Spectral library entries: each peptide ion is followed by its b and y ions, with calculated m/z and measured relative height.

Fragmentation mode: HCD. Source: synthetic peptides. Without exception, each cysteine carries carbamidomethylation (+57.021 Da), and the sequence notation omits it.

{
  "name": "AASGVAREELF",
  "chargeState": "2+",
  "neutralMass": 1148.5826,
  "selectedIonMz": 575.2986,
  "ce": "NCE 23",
  "mass_to_charge": [143.0815,166.0863,230.1135,279.1703,287.1350,386.2034,408.2129,436.2170,457.2405,492.7591,504.2614,537.2555,539.7800,613.3416,693.3566,742.3842,764.3937,863.4622,871.4268,920.4836,984.5109,1007.5156],
  "intensity": [40,100,19,49,11,33,4,37,20,74,83,3,11,8,16,10,68,13,75,23,79,57],
  "label": ["b2","y1","b3","y2","b4","b5","y3","b9++","b6","b10++","y9++","y4","y10++","b7","y5","b8","y6","y7","b9","y8","b10","y9"]
}

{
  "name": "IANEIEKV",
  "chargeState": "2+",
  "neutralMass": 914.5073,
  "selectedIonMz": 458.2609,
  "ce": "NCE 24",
  "mass_to_charge": [118.0863,185.1284,246.1812,299.1714,366.2003,375.2238,399.7214,401.7189,428.2140,488.3079,541.2980,617.3505,670.3406,731.3934,798.4356,802.4305],
  "intensity": [7,48,15,6,6,11,2,2,10,12,5,13,6,100,6,70],
  "label": ["y1","b2","y2","b3","y6++","y3","b7++","y7++","b4","y4","b5","y5","b6","y6","b7","y7"]
}

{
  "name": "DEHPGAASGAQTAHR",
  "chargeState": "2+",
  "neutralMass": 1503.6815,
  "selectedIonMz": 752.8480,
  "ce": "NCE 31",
  "mass_to_charge": [175.1190,312.1779,382.1357,484.2627,536.2100,562.2838,607.2471,630.8132,678.2842,683.3583,695.3345,740.3798,827.4119,898.4490,969.4861,1026.5076,1123.5603],
  "intensity": [8,2,81,2,3,39,7,15,5,3,5,7,12,14,5,14,100],
  "label": ["y1","y2","b3","y4","b5","y12++","b6","y13++","b7","y6","y14++","y7","y8","y9","y10","y11","y12"]
}

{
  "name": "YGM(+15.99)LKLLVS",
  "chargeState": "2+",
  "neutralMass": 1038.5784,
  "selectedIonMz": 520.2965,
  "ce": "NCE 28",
  "mass_to_charge": [106.0499,205.1183,221.0921,361.6989,368.1275,410.2541,418.2409,467.7751,481.2115,559.3813,609.3065,672.4655,722.3906,819.5009,835.4746,876.5223,934.5430],
  "intensity": [32,51,13,5,18,7,26,19,11,9,5,13,24,10,100,19,27],
  "label": ["y1","y2","b2","b6++","b3","y7++","b7++","b8++","b4","y5","b5","y6","b6","y7","b7","y8","b8"]
}

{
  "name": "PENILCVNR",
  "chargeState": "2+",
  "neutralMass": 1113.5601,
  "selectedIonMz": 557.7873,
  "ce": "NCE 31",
  "mass_to_charge": [175.1190,227.1026,289.1619,341.1456,388.2303,454.2296,548.2609,567.3137,661.3450,727.3444,774.4291,888.4720,1017.5146],
  "intensity": [5,42,7,52,8,16,49,3,89,2,27,100,46],
  "label": ["y1","b2","y2","b3","y3","b4","y4","b5","y5","b6","y6","y7","y8"]
}

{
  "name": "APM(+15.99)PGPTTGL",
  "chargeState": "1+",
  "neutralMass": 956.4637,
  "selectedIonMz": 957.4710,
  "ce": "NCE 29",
  "mass_to_charge": [316.1326,413.1853,470.2068,488.2715,545.2930,642.3457,668.3073,769.3549,789.3811,826.3763,886.4339],
  "intensity": [2,1,5,9,3,100,3,4,7,1,5],
  "label": ["b3","b4","b5","y5","y6","y7","b7","b8","y8","b9","y9"]
}

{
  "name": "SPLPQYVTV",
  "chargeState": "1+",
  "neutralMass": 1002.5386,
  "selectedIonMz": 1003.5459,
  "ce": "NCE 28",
  "mass_to_charge": [185.0921,219.1339,298.1761,395.2289,481.2657,523.2875,686.3508,706.3770,785.4192,819.4611,886.4669],
  "intensity": [3,4,4,5,4,18,27,100,47,10,13],
  "label": ["b2","y2","b3","b4","y4","b5","b6","y6","b7","y7","b8"]
}

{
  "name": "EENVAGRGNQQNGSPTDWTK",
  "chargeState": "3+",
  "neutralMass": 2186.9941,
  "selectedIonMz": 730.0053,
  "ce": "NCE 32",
  "mass_to_charge": [147.1128,248.1605,259.0925,373.1354,374.1872,434.2398,472.2038,543.2409,549.2667,567.2647,592.2762,631.2940,650.3144,677.8083,721.3243,747.3672,756.3635,794.8768,813.3849,823.3875,834.3992,858.9061,891.4207,908.4402,927.4279,965.4617,1005.4636,1021.4515,1029.9830,1055.4865,1133.5222,1183.5450,1441.6415],
  "intensity": [12,21,25,33,11,33,12,3,10,3,2,2,7,3,4,76,4,4,3,43,13,100,38,20,7,35,29,4,2,8,4,6,2],
  "label": ["y1","y2","b2","b3","y6++","y3","b4","b5","y4","y10++","b11++","y11++","y5","b13++","b14++","y6","b7","y14++","b8","y15++","y7","y16++","y8","y17++","b9","y18++","y9","b19++","y19++","b10","y10","b11","b14"]
}

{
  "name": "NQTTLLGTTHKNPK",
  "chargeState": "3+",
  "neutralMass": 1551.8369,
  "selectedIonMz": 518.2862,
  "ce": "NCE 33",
  "mass_to_charge": [147.1128,243.1088,244.1656,312.1848,344.1565,358.2085,362.7086,413.2325,441.7432,486.3035,498.2853,554.8273,558.2882,605.3511,623.3624,655.8750,719.9042,724.4100,825.4577,882.4792,995.5632,1108.6473],
  "intensity": [13,48,38,10,4,21,8,9,83,16,100,59,1,74,20,93,5,15,11,56,28,7],
  "label": ["y1","b2","y2","y5++","b3","y3","y6++","y7++","y8++","y4","y9++","y10++","b5","y11++","y5","y12++","y13++","y6","y7","y8","y9","y10"]
}

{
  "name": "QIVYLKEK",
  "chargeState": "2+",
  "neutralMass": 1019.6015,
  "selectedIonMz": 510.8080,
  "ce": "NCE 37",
  "mass_to_charge": [147.1128,242.1499,276.1554,340.7025,341.2183,390.2367,404.2504,437.7553,517.3344,680.3978,779.4662,874.5033,892.5502],
  "intensity": [40,25,56,14,8,10,91,2,75,100,75,3,5],
  "label": ["y1","b2","y2","y5++","b3","y6++","y3","b7++","y4","y5","y6","b7","y7"]
}

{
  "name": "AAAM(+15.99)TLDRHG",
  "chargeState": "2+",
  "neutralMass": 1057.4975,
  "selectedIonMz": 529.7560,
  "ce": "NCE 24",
  "mass_to_charge": [143.0815,213.0982,214.1186,361.1540,369.1993,423.2003,458.7189,484.2263,492.2400,494.2375,597.3104,698.3580,845.3934,846.4138,916.4305],
  "intensity": [13,15,19,19,15,25,100,23,33,22,15,47,12,14,16],
  "label": ["b2","y2","b3","b4","y3","y7++","y8++","y4","b9++","y9++","y5","y6","y7","b8","y8"]
}

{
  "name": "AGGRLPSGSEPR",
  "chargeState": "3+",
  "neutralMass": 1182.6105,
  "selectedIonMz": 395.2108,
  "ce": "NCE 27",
  "mass_to_charge": [129.0659,175.1190,228.1399,272.1717,276.6663,320.1823,342.1884,365.1799,401.2143,455.2725,488.2463,528.2833,545.2678,556.7940,632.2998,639.3573,696.3787,729.3526,783.4108,842.4366],
  "intensity": [5,3,2,42,4,2,5,4,3,13,6,28,19,100,16,2,2,4,1,6],
  "label": ["b2","y1","b5++","y2","b6++","b7++","b4","y7++","y3","b5","y4","y10++","y5","y11++","y6","b7","b8","y7","b9","y8"]
}